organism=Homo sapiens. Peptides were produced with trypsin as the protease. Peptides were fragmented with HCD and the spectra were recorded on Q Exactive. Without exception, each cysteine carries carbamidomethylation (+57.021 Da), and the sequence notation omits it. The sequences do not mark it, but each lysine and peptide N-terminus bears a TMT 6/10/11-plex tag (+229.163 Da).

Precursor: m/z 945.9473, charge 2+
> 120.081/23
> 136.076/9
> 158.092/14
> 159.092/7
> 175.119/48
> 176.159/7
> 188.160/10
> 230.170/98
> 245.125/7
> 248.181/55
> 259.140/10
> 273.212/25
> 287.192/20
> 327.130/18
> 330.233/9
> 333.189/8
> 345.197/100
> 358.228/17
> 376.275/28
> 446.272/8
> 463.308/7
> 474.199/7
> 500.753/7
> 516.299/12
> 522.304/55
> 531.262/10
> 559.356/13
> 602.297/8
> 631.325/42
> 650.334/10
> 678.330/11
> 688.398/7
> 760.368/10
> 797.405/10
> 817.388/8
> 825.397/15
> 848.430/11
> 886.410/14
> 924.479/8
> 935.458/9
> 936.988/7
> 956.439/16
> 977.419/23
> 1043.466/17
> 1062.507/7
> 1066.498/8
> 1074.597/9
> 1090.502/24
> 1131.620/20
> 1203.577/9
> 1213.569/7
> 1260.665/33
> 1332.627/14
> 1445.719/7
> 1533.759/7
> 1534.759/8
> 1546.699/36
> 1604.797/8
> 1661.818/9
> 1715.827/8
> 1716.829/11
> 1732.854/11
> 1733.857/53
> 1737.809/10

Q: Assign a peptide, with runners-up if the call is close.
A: N[Deamidated]GEFFMSPNDFVTR
Reliability: 0.99

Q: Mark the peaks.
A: 175.119 is y(1); 522.304 is y(4); 848.430 is y(7); 935.458 is y(8); 1066.498 is y(9); 1213.569 is y(10); 1546.699 is y(13); 345.197 is b(1); 531.262 is b(3); 678.330 is b(4); 825.397 is b(5); 956.439 is b(6); 1043.466 is b(7); 158.092 is y(1)-17; 259.140 is y(2)-17; 650.334 is a(4); 797.405 is a(5); 327.130 is internal-PND; 474.199 is internal-PNDF; 120.081 is F immonium; 230.170 is tag ion

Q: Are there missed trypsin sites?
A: There are none.

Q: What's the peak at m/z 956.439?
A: The peak at m/z 956.439 comes from b(6), that is, the first 6 residues (NGEFFM), charge 1+.